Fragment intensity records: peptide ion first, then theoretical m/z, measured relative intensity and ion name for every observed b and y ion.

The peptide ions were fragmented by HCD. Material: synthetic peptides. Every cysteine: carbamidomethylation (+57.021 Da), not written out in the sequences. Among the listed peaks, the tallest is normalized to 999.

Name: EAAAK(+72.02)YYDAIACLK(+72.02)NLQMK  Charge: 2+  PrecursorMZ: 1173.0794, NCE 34
(946.539,394) <y7>
(833.455,437) <y6>
(633.339,999) <y5>
(543.277,365) <b5>
(519.296,595) <y4>
(406.212,164) <y3>
(343.161,359) <b4>
(278.153,240) <y2>
(272.124,562) <b3>
(201.087,317) <b2>
(147.113,313) <y1>

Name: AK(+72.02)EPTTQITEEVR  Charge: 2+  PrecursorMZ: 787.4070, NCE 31
(1302.654,240) <y11>
(1300.627,3) <b11>
(1173.611,790) <y10>
(1076.558,43) <y9>
(975.511,82) <y8>
(874.463,72) <y7>
(746.404,254) <y6>
(633.320,157) <y5>
(599.304,49) <b5>
(587.309,85) <y10++>
(532.273,42) <y4>
(471.251,20) <b8++>
(403.230,70) <y3>
(401.203,377) <b3>
(274.187,63) <y2>
(272.160,999) <b2>
(175.119,426) <y1>

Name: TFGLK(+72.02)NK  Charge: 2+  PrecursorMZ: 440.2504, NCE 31
(778.446,94) <y6>
(733.388,8) <b6>
(631.377,999) <y5>
(574.356,89) <y4>
(461.272,141) <y3>
(389.727,102) <y6++>
(310.176,11) <b5++>
(306.145,105) <b3>
(261.156,158) <y2>
(249.123,199) <b2>
(147.113,148) <y1>

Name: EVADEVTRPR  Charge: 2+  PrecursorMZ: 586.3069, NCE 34
(997.495,80) <b9>
(943.496,362) <y8>
(900.442,149) <b8>
(872.458,194) <y7>
(757.432,114) <y6>
(744.341,9) <b7>
(643.293,21) <b6>
(628.389,112) <y5>
(544.225,65) <b5>
(529.320,131) <y4>
(521.786,455) <y9++>
(499.251,15) <b9++>
(472.251,296) <y8++>
(436.733,124) <y7++>
(428.273,49) <y3>
(415.182,61) <b4>
(379.219,999) <y6++>
(314.698,151) <y5++>
(300.155,27) <b3>
(272.172,380) <y2>
(229.118,405) <b2>
(175.119,202) <y1>

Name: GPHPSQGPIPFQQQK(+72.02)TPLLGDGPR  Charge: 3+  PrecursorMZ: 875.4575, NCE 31
(1800.903,15) <b16>
(1753.923,5) <y15>
(1656.870,4) <y14>
(1509.802,26) <y13>
(1499.739,31) <b14>
(1381.743,107) <y12>
(1371.680,31) <b13>
(1253.685,214) <y11>
(1243.622,89) <b12>
(1235.646,33) <y22++>
(1225.627,19) <b23++>
(1167.116,3) <y21++>
(1125.626,244) <y10>
(1115.563,137) <b11>
(925.510,494) <y9>
(900.955,11) <b16++>
(877.465,60) <y15++>
(871.442,999) <b9>
(850.431,127) <b15++>
(824.462,841) <y8>
(758.358,33) <b8>
(755.405,44) <y13++>
(750.373,86) <b14++>
(727.410,82) <y7>
(691.375,32) <y12++>
(686.344,50) <b13++>
(661.305,66) <b7>
(627.346,16) <y11++>
(622.315,56) <b12++>
(614.326,199) <y6>
(604.284,109) <b6>
(501.242,497) <y5>
(484.751,20) <b10++>
(463.259,54) <y9++>
(444.220,13) <y4>
(412.735,99) <y8++>
(379.683,57) <b8++>
(331.156,29) <b7++>
(329.193,652) <y3>
(302.646,11) <b6++>
(292.140,135) <b3>
(272.172,50) <y2>
(175.119,150) <y1>
(165.100,12) <y3++>

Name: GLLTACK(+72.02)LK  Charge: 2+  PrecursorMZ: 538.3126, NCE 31
(929.512,11) <b8>
(905.512,13) <y7>
(616.312,13) <b6>
(509.802,18) <y8++>
(460.313,226) <y3>
(453.260,4) <y7++>
(396.718,42) <y6++>
(385.245,98) <b4>
(284.197,318) <b3>
(260.197,134) <y2>
(171.113,999) <b2>
(147.113,606) <y1>

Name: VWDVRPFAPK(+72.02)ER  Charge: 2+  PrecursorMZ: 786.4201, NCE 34
(1397.721,62) <b11>
(1268.679,20) <b10>
(1072.590,38) <y8>
(971.510,84) <b8>
(916.489,485) <y7>
(900.473,24) <b7>
(819.436,23) <y6>
(672.367,31) <y5>
(656.352,106) <b5>
(643.846,43) <y10++>
(601.330,48) <y4>
(586.333,999) <y9++>
(536.799,29) <y8++>
(486.259,11) <b8++>
(458.748,34) <y7++>
(401.182,102) <b3>
(304.162,11) <y2>
(286.155,59) <b2>
(175.119,242) <y1>

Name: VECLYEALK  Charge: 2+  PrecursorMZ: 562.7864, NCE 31
(1025.497,327) <y8>
(896.455,999) <y7>
(865.376,5) <b7>
(736.424,411) <y6>
(665.296,4) <b5>
(623.340,605) <y5>
(513.252,20) <y8++>
(502.233,14) <b4>
(460.277,255) <y4>
(448.731,91) <y7++>
(389.149,168) <b3>
(368.716,7) <y6++>
(331.234,334) <y3>
(260.197,139) <y2>
(229.118,609) <b2>
(147.113,406) <y1>

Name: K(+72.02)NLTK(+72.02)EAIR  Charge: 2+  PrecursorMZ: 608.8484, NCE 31
(1016.573,461) <y8>
(929.494,26) <b7>
(902.531,999) <y7>
(858.457,46) <b6>
(789.446,969) <y6>
(729.414,32) <b5>
(688.399,493) <y5>
(529.298,56) <b4>
(508.790,4) <y8++>
(488.283,323) <y4>
(451.769,30) <y7++>
(428.250,344) <b3>
(395.227,26) <y6++>
(359.240,185) <y3>
(344.703,29) <y5++>
(315.166,843) <b2>
(288.203,112) <y2>
(175.119,373) <y1>

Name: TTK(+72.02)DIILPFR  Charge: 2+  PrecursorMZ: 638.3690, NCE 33
(1174.683,17) <y9>
(1073.635,534) <y8>
(873.519,999) <y7>
(758.492,522) <y6>
(744.414,31) <b6>
(645.408,678) <y5>
(631.330,49) <b5>
(587.845,14) <y9++>
(537.321,38) <y8++>
(532.324,527) <y4>
(518.246,171) <b4>
(419.240,643) <y3>
(403.219,52) <b3>
(322.187,27) <y2>
(203.103,87) <b2>
(175.119,149) <y1>

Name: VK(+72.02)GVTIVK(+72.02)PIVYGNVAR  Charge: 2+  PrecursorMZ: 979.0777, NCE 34
(1287.742,164) <y11>
(1188.674,149) <y10>
(988.557,544) <y9>
(557.329,87) <b5>
(516.289,110) <y5>
(456.282,179) <b4>
(357.213,999) <b3>
(300.192,436) <b2>
(175.119,702) <y1>